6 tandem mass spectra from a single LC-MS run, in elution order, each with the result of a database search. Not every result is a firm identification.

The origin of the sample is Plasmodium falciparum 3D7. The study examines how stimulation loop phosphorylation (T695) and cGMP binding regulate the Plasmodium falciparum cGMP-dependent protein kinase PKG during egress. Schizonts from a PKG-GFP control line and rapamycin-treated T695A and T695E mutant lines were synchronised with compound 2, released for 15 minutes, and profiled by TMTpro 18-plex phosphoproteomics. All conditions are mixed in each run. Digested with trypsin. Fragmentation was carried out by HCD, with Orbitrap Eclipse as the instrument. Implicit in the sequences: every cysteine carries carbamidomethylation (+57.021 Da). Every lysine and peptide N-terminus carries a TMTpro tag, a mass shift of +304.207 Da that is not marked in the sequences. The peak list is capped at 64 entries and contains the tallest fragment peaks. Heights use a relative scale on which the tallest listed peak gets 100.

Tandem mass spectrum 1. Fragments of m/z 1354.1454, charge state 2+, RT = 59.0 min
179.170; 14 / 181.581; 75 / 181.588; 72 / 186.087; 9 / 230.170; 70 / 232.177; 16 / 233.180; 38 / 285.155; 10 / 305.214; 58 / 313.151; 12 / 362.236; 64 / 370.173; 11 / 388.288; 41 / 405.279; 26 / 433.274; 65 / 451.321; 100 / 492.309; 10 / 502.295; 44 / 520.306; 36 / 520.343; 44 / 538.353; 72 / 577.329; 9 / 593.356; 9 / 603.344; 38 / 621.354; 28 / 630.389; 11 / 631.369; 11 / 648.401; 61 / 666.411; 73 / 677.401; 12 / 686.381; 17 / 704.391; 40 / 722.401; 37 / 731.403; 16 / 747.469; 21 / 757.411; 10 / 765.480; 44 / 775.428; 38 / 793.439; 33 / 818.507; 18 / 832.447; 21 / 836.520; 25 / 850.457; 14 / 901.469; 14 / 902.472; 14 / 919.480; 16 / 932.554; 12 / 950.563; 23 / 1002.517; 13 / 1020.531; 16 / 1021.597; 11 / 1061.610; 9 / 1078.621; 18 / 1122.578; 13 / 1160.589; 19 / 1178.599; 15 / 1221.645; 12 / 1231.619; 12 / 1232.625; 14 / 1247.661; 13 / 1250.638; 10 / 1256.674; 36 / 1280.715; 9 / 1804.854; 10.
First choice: GASTTAGS[Phospho]TT[Phospho]GATTGANAVQSK (35%); or GASTTAGS[Phospho]TTGATT[Phospho]GANAVQSK (25%); or GASTTAGS[Phospho]TTGAT[Phospho]TGANAVQSK (20%); or GASTTAGST[Phospho]T[Phospho]GATTGANAVQSK (5%); or another sequence or form (15%)
Assigned peaks (top candidate):
179.170; 14 n/a / 181.581; 75 n/a / 181.588; 72 n/a / 186.087; 9 internal-AN / 230.170; 70 n/a / 232.177; 16 n/a / 233.180; 38 n/a / 285.155; 10 internal-NAV / 305.214; 58 intact tag / 313.151; 12 n/a / 362.236; 64 b1 / 370.173; 11 n/a / 388.288; 41 n/a / 405.279; 26 a2 / 433.274; 65 b2 / 451.321; 100 y1 / 492.309; 10 a3 / 502.295; 44 b3-H2O / 520.306; 36 b3 / 520.343; 44 y2-H2O / 538.353; 72 y2 / 577.329; 9 n/a / 593.356; 9 a4 / 603.344; 38 b4-H2O / 621.354; 28 b4 / 630.389; 11 n/a / 631.369; 11 n/a / 648.401; 61 y3-H2O / 666.411; 73 y3 / 677.401; 12 n/a / 686.381; 17 n/a / 704.391; 40 b5-H2O / 722.401; 37 b5 / 731.403; 16 n/a / 747.469; 21 y4-H2O / 757.411; 10 n/a / 765.480; 44 y4 / 775.428; 38 b6-H2O / 793.439; 33 b6 / 818.507; 18 y5-H2O / 832.447; 21 b7-H2O / 836.520; 25 y5 / 850.457; 14 b7 / 901.469; 14 n/a / 902.472; 14 n/a / 919.480; 16 b8-H3PO4 / 932.554; 12 y6-H2O / 950.563; 23 y6 / 1002.517; 13 n/a / 1020.531; 16 b9-H3PO4 / 1021.597; 11 y7 / 1061.610; 9 n/a / 1078.621; 18 y8 / 1122.578; 13 n/a / 1160.589; 19 n/a / 1178.599; 15 n/a / 1221.645; 12 n/a / 1231.619; 12 n/a / 1232.625; 14 n/a / 1247.661; 13 n/a / 1250.638; 10 n/a / 1256.674; 36 n/a / 1280.715; 9 y10 / 1804.854; 10 n/a.

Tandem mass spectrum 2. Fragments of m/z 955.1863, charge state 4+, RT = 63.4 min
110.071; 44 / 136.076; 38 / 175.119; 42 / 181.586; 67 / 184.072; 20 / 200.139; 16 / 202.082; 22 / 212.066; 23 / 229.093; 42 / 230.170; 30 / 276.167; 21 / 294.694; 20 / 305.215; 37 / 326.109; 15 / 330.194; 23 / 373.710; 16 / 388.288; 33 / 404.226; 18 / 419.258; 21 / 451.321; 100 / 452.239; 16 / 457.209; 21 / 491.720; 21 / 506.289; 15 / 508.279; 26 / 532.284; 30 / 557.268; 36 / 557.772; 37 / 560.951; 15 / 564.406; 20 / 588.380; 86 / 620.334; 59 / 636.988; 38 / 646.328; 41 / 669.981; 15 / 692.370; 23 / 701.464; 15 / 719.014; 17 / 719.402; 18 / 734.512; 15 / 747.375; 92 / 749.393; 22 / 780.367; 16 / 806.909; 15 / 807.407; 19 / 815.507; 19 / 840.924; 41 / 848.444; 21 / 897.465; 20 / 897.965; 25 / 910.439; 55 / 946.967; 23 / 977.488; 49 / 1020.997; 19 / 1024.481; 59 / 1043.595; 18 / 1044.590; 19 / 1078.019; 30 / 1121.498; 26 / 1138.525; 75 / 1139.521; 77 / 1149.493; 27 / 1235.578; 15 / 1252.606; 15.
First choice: NSNVEEHLRNNS[Phospho]IDMNNSNINNYTNQQTR (98%)
Assigned peaks:
110.071; 44 H immonium / 136.076; 38 Y immonium / 175.119; 42 y1 / 181.586; 67 n/a / 184.072; 20 internal-SN-H2O / 200.139; 16 n/a / 202.082; 22 internal-SN / 212.066; 23 n/a / 229.093; 42 internal-NN / 230.170; 30 n/a / 276.167; 21 y2 / 294.694; 20 n/a / 305.215; 37 intact tag / 326.109; 15 n/a / 330.194; 23 n/a / 373.710; 16 n/a / 388.288; 33 n/a / 404.226; 18 y3 / 419.258; 21 b1 / 451.321; 100 n/a / 452.239; 16 n/a / 457.209; 21 n/a / 491.720; 21 n/a / 506.289; 15 b2 / 508.279; 26 n/a / 532.284; 30 y4 / 557.268; 36 n/a / 557.772; 37 b7 2+ / 560.951; 15 n/a / 564.406; 20 n/a / 588.380; 86 n/a / 620.334; 59 b3 / 636.988; 38 n/a / 646.328; 41 y5 / 669.981; 15 n/a / 692.370; 23 b9 2+ / 701.464; 15 n/a / 719.014; 17 n/a / 719.402; 18 b4 / 734.512; 15 n/a / 747.375; 92 y6 / 749.393; 22 b10 2+ / 780.367; 16 n/a / 806.909; 15 n/a / 807.407; 19 n/a / 815.507; 19 n/a / 840.924; 41 b12-H3PO4 2+ / 848.444; 21 b5 / 897.465; 20 b13-H3PO4 2+ / 897.965; 25 b13-H3PO4 2+ isotope / 910.439; 55 y7 / 946.967; 23 n/a / 977.488; 49 b6 / 1020.997; 19 n/a / 1024.481; 59 y8 / 1043.595; 18 n/a / 1044.590; 19 n/a / 1078.019; 30 n/a / 1121.498; 26 y9-NH3 / 1138.525; 75 y9 / 1139.521; 77 y9 isotope / 1149.493; 27 n/a / 1235.578; 15 n/a / 1252.606; 15 n/a.

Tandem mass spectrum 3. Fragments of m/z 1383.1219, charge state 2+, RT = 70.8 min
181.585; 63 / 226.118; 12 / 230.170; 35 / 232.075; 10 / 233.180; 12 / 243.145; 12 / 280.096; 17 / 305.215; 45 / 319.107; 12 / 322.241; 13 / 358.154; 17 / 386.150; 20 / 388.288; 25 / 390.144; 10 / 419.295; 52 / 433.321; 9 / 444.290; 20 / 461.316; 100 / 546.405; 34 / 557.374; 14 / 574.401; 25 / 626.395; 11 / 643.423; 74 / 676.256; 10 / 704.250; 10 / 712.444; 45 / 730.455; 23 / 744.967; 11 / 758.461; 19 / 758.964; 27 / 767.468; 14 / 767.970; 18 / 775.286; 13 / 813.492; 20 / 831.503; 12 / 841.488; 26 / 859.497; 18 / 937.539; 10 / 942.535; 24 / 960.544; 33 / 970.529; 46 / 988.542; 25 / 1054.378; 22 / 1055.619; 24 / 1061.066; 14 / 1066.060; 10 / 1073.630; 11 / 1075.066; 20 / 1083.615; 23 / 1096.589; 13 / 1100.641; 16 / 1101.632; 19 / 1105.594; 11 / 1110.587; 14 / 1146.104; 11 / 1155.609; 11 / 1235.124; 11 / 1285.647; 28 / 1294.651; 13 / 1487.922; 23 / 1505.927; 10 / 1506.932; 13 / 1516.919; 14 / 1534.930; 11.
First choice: RLS[Phospho]SEEIKPAGCCS[Phospho]AACT (55%); or RLSS[Phospho]EEIKPAGCCS[Phospho]AACT (30%)
Assigned peaks (top candidate):
181.585; 63 n/a / 226.118; 12 internal-PAG / 230.170; 35 n/a / 232.075; 10 n/a / 233.180; 12 n/a / 243.145; 12 n/a / 280.096; 17 y2 / 305.215; 45 intact tag / 319.107; 12 n/a / 322.241; 13 n/a / 358.154; 17 n/a / 386.150; 20 internal-PAGC / 388.288; 25 n/a / 390.144; 10 n/a / 419.295; 52 n/a / 433.321; 9 a1 / 444.290; 20 n/a / 461.316; 100 b1 / 546.405; 34 a2 / 557.374; 14 b2-NH3 / 574.401; 25 b2 / 626.395; 11 n/a / 643.423; 74 b3-H3PO4 / 676.256; 10 n/a / 704.250; 10 n/a / 712.444; 45 n/a / 730.455; 23 b4-H3PO4 / 744.967; 11 n/a / 758.461; 19 n/a / 758.964; 27 n/a / 767.468; 14 n/a / 767.970; 18 n/a / 775.286; 13 n/a / 813.492; 20 n/a / 831.503; 12 n/a / 841.488; 26 n/a / 859.497; 18 b5-H3PO4 / 937.539; 10 n/a / 942.535; 24 n/a / 960.544; 33 n/a / 970.529; 46 n/a / 988.542; 25 b6-H3PO4 / 1054.378; 22 n/a / 1055.619; 24 n/a / 1061.066; 14 n/a / 1066.060; 10 n/a / 1073.630; 11 n/a / 1075.066; 20 n/a / 1083.615; 23 n/a / 1096.589; 13 n/a / 1100.641; 16 n/a / 1101.632; 19 b7-H3PO4 / 1105.594; 11 n/a / 1110.587; 14 n/a / 1146.104; 11 n/a / 1155.609; 11 n/a / 1235.124; 11 n/a / 1285.647; 28 n/a / 1294.651; 13 n/a / 1487.922; 23 n/a / 1505.927; 10 n/a / 1506.932; 13 n/a / 1516.919; 14 n/a / 1534.930; 11 n/a.

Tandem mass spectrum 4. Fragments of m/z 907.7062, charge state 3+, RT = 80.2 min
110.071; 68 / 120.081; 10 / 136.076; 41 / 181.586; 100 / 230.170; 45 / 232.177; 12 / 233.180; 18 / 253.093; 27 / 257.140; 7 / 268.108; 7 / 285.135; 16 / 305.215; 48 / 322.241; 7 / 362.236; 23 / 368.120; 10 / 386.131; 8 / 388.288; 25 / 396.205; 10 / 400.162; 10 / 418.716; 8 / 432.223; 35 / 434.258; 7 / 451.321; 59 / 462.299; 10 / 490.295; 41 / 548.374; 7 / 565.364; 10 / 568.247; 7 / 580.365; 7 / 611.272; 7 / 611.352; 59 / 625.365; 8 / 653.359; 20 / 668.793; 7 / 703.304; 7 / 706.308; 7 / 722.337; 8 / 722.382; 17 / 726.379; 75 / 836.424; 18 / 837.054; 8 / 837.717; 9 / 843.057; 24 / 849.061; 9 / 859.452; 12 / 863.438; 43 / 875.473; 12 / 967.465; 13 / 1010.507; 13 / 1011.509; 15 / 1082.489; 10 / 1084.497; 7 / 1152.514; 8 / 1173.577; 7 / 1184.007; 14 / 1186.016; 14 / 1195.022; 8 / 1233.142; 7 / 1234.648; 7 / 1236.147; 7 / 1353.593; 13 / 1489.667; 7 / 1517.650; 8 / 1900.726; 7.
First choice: GQYS[Phospho]NMDS[Phospho]SNYFHDCK (55%); or GQYS[Phospho]NMDSS[Phospho]NYFHDCK (45%)
Assigned peaks (top candidate):
110.071; 68 H immonium / 120.081; 10 F immonium / 136.076; 41 Y immonium / 181.586; 100 n/a / 230.170; 45 n/a / 232.177; 12 n/a / 233.180; 18 n/a / 253.093; 27 internal-HD / 257.140; 7 internal-FH-CO / 268.108; 7 n/a / 285.135; 16 internal-FH / 305.215; 48 intact tag / 322.241; 7 n/a / 362.236; 23 b1 / 368.120; 10 n/a / 386.131; 8 n/a / 388.288; 25 n/a / 396.205; 10 n/a / 400.162; 10 internal-FHD / 418.716; 8 n/a / 432.223; 35 y4 2+ / 434.258; 7 n/a / 451.321; 59 y1 / 462.299; 10 a2 / 490.295; 41 b2 / 548.374; 7 n/a / 565.364; 10 n/a / 568.247; 7 n/a / 580.365; 7 n/a / 611.272; 7 n/a / 611.352; 59 y2 / 625.365; 8 a3 / 653.359; 20 b3 / 668.793; 7 n/a / 703.304; 7 n/a / 706.308; 7 n/a / 722.337; 8 y9-H3PO4 2+ / 722.382; 17 b4-H3PO4 / 726.379; 75 y3 / 836.424; 18 b5-H3PO4 / 837.054; 8 n/a / 837.717; 9 n/a / 843.057; 24 n/a / 849.061; 9 n/a / 859.452; 12 n/a / 863.438; 43 y4 / 875.473; 12 n/a / 967.465; 13 b6-H3PO4 / 1010.507; 13 y5 / 1011.509; 15 y5 isotope / 1082.489; 10 b7-H3PO4 / 1084.497; 7 n/a / 1152.514; 8 n/a / 1173.577; 7 y6 / 1184.007; 14 n/a / 1186.016; 14 n/a / 1195.022; 8 n/a / 1233.142; 7 n/a / 1234.648; 7 n/a / 1236.147; 7 n/a / 1353.593; 13 n/a / 1489.667; 7 n/a / 1517.650; 8 n/a / 1900.726; 7 n/a.

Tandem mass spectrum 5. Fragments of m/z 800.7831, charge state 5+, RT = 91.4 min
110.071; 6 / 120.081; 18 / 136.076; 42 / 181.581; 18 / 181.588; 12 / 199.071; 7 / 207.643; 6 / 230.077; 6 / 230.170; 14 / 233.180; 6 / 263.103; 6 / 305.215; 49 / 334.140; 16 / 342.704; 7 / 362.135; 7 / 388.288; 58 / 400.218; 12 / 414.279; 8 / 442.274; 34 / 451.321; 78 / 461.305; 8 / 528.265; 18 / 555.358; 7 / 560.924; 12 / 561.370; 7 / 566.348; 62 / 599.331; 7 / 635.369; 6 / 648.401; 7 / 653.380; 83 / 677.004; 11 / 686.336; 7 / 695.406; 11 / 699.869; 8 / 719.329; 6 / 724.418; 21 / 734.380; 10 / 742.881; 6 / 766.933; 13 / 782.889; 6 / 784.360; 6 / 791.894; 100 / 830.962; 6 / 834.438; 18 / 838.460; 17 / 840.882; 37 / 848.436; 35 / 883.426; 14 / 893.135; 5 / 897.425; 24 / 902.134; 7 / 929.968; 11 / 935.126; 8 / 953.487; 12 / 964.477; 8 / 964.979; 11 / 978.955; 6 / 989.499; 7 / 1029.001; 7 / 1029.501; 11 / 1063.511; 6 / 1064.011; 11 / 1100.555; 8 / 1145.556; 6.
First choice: HLEDLERSNS[Phospho]DIYSES[Phospho]QKFDNASDK (50%); or HLEDLERSNS[Phospho]DIYS[Phospho]ESQKFDNASDK (35%); or HLEDLERS[Phospho]NSDIYSES[Phospho]QKFDNASDK (5%)
Assigned peaks (top candidate):
110.071; 6 H immonium / 120.081; 18 F immonium / 136.076; 42 Y immonium / 181.581; 18 n/a / 181.588; 12 n/a / 199.071; 7 n/a / 207.643; 6 n/a / 230.077; 6 internal-DN / 230.170; 14 n/a / 233.180; 6 n/a / 263.103; 6 internal-FD / 305.215; 49 intact tag / 334.140; 16 n/a / 342.704; 7 b3 2+ / 362.135; 7 n/a / 388.288; 58 n/a / 400.218; 12 b4 2+ / 414.279; 8 a1 / 442.274; 34 b1 / 451.321; 78 y1 / 461.305; 8 n/a / 528.265; 18 n/a / 555.358; 7 b2 / 560.924; 12 b11 3+ / 561.370; 7 internal-QK / 566.348; 62 y2 / 599.331; 7 b7 2+ / 635.369; 6 y3-H2O / 648.401; 7 n/a / 653.380; 83 y3 / 677.004; 11 n/a / 686.336; 7 n/a / 695.406; 11 internal-KFD / 699.869; 8 b9 2+ / 719.329; 6 n/a / 724.418; 21 y4 / 734.380; 10 b10-H3PO4 2+ / 742.881; 6 n/a / 766.933; 13 y8 2+ / 782.889; 6 n/a / 784.360; 6 n/a / 791.894; 100 b11-H3PO4 2+ / 830.962; 6 y9 2+ / 834.438; 18 n/a / 838.460; 17 y5 / 840.882; 37 b11 2+ / 848.436; 35 b12-H3PO4 2+ / 883.426; 14 n/a / 893.135; 5 n/a / 897.425; 24 b12 2+ / 902.134; 7 n/a / 929.968; 11 b13-H3PO4 2+ / 935.126; 8 n/a / 953.487; 12 y6 / 964.477; 8 n/a / 964.979; 11 n/a / 978.955; 6 b13 2+ / 989.499; 7 n/a / 1029.001; 7 n/a / 1029.501; 11 n/a / 1063.511; 6 n/a / 1064.011; 11 n/a / 1100.555; 8 y7 / 1145.556; 6 n/a.

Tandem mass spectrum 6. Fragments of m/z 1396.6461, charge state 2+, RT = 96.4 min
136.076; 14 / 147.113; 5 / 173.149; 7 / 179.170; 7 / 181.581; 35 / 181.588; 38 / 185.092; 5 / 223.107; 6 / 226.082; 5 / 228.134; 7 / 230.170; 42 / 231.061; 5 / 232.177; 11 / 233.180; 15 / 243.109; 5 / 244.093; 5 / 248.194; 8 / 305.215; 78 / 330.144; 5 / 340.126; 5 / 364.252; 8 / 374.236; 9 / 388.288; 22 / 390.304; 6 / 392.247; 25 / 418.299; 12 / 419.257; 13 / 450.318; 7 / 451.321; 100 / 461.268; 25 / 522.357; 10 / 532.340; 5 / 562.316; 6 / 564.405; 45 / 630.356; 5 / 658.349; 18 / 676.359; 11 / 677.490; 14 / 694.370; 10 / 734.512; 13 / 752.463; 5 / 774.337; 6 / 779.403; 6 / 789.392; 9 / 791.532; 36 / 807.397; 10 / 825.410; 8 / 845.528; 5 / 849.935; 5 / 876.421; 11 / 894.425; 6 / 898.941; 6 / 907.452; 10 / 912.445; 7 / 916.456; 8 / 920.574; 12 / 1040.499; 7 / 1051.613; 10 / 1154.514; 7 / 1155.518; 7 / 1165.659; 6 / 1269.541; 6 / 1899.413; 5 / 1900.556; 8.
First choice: SSTNMS[Phospho]YDDNQNMEGGLLK (50%); or SS[Phospho]TNMSYDDNQNMEGGLLK (25%); or SSTNMSY[Phospho]DDNQNMEGGLLK (15%)
Assigned peaks (top candidate):
136.076; 14 Y immonium / 147.113; 5 n/a / 173.149; 7 n/a / 179.170; 7 n/a / 181.581; 35 n/a / 181.588; 38 n/a / 185.092; 5 n/a / 223.107; 6 n/a / 226.082; 5 internal-EGG-H2O / 228.134; 7 internal-GGL / 230.170; 42 n/a / 231.061; 5 internal-DD / 232.177; 11 n/a / 233.180; 15 n/a / 243.109; 5 internal-NQ / 244.093; 5 internal-EGG / 248.194; 8 n/a / 305.215; 78 intact tag / 330.144; 5 n/a / 340.126; 5 n/a / 364.252; 8 a1 / 374.236; 9 n/a / 388.288; 22 n/a / 390.304; 6 n/a / 392.247; 25 b1 / 418.299; 12 n/a / 419.257; 13 n/a / 450.318; 7 n/a / 451.321; 100 y1 / 461.268; 25 b2-H2O / 522.357; 10 n/a / 532.340; 5 n/a / 562.316; 6 b3-H2O / 564.405; 45 y2 / 630.356; 5 n/a / 658.349; 18 n/a / 676.359; 11 b4-H2O / 677.490; 14 y3 / 694.370; 10 b4 / 734.512; 13 y4 / 752.463; 5 n/a / 774.337; 6 n/a / 779.403; 6 n/a / 789.392; 9 n/a / 791.532; 36 y5 / 807.397; 10 b5-H2O / 825.410; 8 b5 / 845.528; 5 n/a / 849.935; 5 n/a / 876.421; 11 n/a / 894.425; 6 b6-H3PO4 / 898.941; 6 n/a / 907.452; 10 n/a / 912.445; 7 n/a / 916.456; 8 n/a / 920.574; 12 y6 / 1040.499; 7 n/a / 1051.613; 10 y7 / 1154.514; 7 n/a / 1155.518; 7 n/a / 1165.659; 6 y8 / 1269.541; 6 n/a / 1899.413; 5 n/a / 1900.556; 8 n/a.